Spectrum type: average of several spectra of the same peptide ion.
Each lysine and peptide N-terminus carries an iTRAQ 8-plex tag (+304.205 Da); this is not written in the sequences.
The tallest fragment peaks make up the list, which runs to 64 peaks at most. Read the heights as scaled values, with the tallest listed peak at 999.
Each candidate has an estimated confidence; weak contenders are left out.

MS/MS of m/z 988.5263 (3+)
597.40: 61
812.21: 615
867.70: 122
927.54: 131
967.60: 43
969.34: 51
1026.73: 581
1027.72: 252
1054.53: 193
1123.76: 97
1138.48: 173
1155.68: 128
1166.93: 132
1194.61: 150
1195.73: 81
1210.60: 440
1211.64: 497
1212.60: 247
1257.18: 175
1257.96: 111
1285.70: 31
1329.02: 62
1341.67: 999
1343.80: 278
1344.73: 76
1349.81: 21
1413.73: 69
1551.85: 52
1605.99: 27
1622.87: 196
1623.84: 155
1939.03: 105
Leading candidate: DIVYMQSAEPLAGEEPEVLHK
Assignment confidence: 0.90
Modified residues: only the fixed ones
Calculated monoisotopic mass: 2962.5571 Da
Bonds covered: 6 of 20
Organism: Arabidopsis thaliana
Order not shown by the fragments: D1-V3, Y4-Q6, S7-L11, A12-E14, P16-H20
Peak identities:
- y6, 1026.73
- y7, 1155.68
- y18(2+), 1166.93
- b6, 1054.53
- b11, 1551.85
- b15(2+), 969.34
- b20(2+), 1257.18
- y13-18(2+), 867.70
- b8-18, 1194.61
- y12(2+) or b12(2+), 812.21
- b9 or y9, 1341.67
- y12 or b12, 1622.87
- y6 M+1, 1027.72
- b8-18 M+1, 1195.73

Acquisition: The analysed material came from Arabidopsis thaliana. Fragmented by CID. Fragment masses are of low resolution, good to about 0.5 m/z.